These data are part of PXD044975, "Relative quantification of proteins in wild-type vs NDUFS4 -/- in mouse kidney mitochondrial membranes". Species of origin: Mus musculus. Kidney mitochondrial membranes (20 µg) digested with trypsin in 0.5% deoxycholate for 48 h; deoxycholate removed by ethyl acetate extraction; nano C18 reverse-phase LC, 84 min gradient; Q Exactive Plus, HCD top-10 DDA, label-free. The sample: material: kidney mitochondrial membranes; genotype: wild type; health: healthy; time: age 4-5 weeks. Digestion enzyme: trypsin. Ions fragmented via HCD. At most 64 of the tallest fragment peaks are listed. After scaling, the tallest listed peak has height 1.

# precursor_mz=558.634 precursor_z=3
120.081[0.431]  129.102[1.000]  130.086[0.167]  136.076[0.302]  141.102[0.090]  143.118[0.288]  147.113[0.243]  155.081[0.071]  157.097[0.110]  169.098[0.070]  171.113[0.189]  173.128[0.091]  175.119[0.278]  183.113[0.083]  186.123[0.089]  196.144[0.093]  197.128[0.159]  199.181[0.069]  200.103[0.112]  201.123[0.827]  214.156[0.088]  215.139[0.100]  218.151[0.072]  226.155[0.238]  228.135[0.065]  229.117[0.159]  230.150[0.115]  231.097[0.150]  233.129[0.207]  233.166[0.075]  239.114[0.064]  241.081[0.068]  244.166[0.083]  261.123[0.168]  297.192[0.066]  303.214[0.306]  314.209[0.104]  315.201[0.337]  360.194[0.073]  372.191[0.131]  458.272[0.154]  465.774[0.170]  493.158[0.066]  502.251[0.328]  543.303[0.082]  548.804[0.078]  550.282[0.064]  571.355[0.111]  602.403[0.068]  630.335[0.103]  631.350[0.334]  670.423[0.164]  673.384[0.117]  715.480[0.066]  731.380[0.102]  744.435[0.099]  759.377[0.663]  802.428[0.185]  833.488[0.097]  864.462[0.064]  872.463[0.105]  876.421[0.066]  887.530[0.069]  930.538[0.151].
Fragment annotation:
129.102  y1-H2O
130.086  y1-NH3
147.113  y1
201.123  y2-NH3
218.151  y2
297.192  y3-H2O
315.201  y3
543.303  b4
630.335  b5
673.384  y6
731.380  a6
759.377  b6
802.428  y7
872.463  b7
What it could be:
  RWLSSEIEETKPAK: almost certain, 99%
Modifications: none; Molecular formula: C74H120N20O24; Cleavage: one end was not made by the enzyme; Order taken from the database: R1-S4, E9-K11